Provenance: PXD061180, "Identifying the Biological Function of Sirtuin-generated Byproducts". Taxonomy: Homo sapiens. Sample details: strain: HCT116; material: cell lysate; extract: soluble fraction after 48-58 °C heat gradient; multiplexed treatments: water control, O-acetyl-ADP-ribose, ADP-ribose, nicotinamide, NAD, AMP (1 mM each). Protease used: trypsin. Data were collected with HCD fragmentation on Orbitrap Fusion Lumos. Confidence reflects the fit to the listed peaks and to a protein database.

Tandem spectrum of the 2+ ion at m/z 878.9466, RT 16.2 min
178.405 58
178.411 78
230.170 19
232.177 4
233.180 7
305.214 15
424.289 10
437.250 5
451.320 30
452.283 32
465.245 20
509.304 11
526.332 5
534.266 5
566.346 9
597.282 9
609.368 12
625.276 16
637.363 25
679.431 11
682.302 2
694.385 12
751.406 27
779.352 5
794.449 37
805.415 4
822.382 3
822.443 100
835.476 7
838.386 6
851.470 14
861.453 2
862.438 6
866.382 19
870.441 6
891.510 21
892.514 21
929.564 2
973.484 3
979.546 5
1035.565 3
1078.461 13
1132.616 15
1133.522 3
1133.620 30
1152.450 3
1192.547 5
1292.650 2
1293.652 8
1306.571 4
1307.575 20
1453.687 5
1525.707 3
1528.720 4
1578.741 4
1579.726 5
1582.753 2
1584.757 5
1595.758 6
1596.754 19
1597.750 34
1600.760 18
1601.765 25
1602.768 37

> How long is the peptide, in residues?
Length: 10 residues.

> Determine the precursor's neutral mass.
Taking the proton mass 1.00728 off the m/z and then multiplying by 2 gives 1755.879 Da.

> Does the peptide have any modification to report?
Yep: a TMTpro tag on the N-terminus, carbamidomethylation on C1, carbamidomethylation on C2 and a TMTpro tag on K10.

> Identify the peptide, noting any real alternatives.
1. (tmtpro)-C(cam)C(cam)PGSPDIDK(tmtpro) (99%)

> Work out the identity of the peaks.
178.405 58 ?
178.411 78 ?
230.170 19 ?
232.177 4 ?
233.180 7 ?
305.214 15 intact tag
424.289 10 ?
437.250 5 a1
451.320 30 y1
452.283 32 ?
465.245 20 b1
509.304 11 ?
526.332 5 ?
534.266 5 ?
566.346 9 y2
597.282 9 a2
609.368 12 ?
625.276 16 b2
637.363 25 ?
679.431 11 y3
682.302 2 ?
694.385 12 ?
751.406 27 ?
779.352 5 b4
794.449 37 ?
805.415 4 ?
822.382 3 ?
822.443 100 ?
835.476 7 ?
838.386 6 a5
851.470 14 ?
861.453 2 ?
862.438 6 ?
866.382 19 b5
870.441 6 precursor-NH3^2+
891.510 21 y5
892.514 21 y5 iso1
929.564 2 ?
973.484 3 ?
979.546 5 ?
1035.565 3 y7
1078.461 13 b7
1132.616 15 y8
1133.522 3 ?
1133.620 30 ?
1152.450 3 ?
1192.547 5 ?
1292.650 2 y9
1293.652 8 ?
1306.571 4 b9
1307.575 20 ?
1453.687 5 ?
1525.707 3 ?
1528.720 4 ?
1578.741 4 ?
1579.726 5 ?
1582.753 2 ?
1584.757 5 ?
1595.758 6 ?
1596.754 19 ?
1597.750 34 ?
1600.760 18 ?
1601.765 25 ?
1602.768 37 ?